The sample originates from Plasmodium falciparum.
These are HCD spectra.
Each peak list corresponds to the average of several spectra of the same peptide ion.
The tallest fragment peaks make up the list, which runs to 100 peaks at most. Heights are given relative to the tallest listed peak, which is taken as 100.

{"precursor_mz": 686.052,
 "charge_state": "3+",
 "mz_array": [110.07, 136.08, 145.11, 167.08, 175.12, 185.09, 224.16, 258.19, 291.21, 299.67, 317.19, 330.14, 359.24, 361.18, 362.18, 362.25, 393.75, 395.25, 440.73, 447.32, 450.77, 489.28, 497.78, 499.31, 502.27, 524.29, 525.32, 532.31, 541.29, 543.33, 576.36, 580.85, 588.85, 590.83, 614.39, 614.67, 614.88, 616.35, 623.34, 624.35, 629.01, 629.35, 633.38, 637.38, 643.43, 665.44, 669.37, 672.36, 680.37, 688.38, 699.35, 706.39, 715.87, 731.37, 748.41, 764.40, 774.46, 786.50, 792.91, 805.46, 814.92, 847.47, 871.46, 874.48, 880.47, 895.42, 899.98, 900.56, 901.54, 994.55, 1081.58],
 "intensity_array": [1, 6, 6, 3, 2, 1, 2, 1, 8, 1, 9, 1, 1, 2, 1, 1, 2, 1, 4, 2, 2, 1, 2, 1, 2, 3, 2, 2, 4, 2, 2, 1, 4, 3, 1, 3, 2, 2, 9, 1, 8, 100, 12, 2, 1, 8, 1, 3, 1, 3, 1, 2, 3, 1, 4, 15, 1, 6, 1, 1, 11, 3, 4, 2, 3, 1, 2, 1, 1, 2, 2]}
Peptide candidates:
#1 [iTRAQ4plex]-IHELQDIYNPIK[iTRAQ4plex]ER | 0.99
Modifications: an iTRAQ 4-plex tag on the N-terminus and an iTRAQ 4-plex tag on K12
Formula: C87[13C]6H150N24[15N]2O26
Calculated monoisotopic mass: 2055.1357 Da
Share of listed intensity explained: 18%
Bond coverage: 10 of 13
Residues the ladder does not order: Q5-D6, P10-I11, K12-E13
Marked peaks: 110.07: imm. H, 136.08: imm. Y, 145.11: tag ion, 175.12: y1, 258.19: b1, 393.75: y5++, 395.25: b2, 440.73: b6++, 450.77: y6++, 524.29: b3, 532.31: y7++, 576.36: y3, 588.85: y8++, 637.38: b4, 680.37: p-NH3+++, 748.41: b5-NH3, 786.50: y5, 880.47: b6, 899.98: y13++